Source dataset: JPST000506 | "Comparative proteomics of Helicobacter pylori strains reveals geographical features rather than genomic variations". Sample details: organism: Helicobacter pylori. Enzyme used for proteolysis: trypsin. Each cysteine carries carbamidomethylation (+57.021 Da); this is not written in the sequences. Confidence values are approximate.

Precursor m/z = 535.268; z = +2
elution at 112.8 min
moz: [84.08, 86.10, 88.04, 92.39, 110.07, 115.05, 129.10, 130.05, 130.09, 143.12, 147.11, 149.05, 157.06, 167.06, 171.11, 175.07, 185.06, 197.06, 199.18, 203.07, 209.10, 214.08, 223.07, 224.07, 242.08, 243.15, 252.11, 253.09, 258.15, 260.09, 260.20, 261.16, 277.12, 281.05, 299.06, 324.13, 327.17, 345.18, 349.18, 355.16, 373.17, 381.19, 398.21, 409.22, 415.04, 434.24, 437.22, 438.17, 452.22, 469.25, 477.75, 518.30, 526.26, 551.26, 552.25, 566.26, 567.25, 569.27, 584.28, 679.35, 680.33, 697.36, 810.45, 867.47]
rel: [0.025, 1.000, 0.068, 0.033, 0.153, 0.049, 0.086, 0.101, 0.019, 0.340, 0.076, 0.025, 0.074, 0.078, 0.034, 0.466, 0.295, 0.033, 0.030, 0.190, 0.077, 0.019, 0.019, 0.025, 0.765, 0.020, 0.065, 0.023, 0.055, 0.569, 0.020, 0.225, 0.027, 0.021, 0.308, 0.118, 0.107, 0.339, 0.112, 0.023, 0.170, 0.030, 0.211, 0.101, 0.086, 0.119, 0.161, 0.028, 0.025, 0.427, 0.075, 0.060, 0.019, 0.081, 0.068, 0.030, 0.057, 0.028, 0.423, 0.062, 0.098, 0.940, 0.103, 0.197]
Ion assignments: K-NH3 immonium (84.08), L/I immonium (86.10), a1+ (88.04), H immonium (110.07), y1-H2O+ (129.10), y1-NH3+ (130.09), internal GI-CO (143.12), y1+ (147.11), internal GI (171.11), a2+ (175.07), b2-H2O+ (185.06), b2+ (203.07), internal AH (209.10), b3-H2O+ (242.08), y2-H2O+ (243.15), internal HN (252.11), internal SGI (258.15), b3+ (260.09), y2+ (261.16), internal DAH (324.13), a4+ (345.18), y6++ (349.18), b4-H2O+ (355.16), b4+ (373.17), y3-NH3+ (381.19), y3+ (398.21), y8++ (434.24), internal LDAH (437.22), internal DAHN (438.17), y4-NH3+ (452.22), y4+ (469.25), y9++ (477.75), parent-H2O++ (526.26), y5-H2O+ (566.26), y5-NH3+ (567.25), y5+ (584.28), y6-H2O+ (679.35), y6-NH3+ (680.33), y6+ (697.36), y7+ (810.45), y8+ (867.47)
Proposed peptide: DSGILDAHNK
Chance of being right: 99%
PTMs: none | Formula: C44H72N14O17 | Bond coverage: 9 of 9 | Observed mass: 1068.521 Da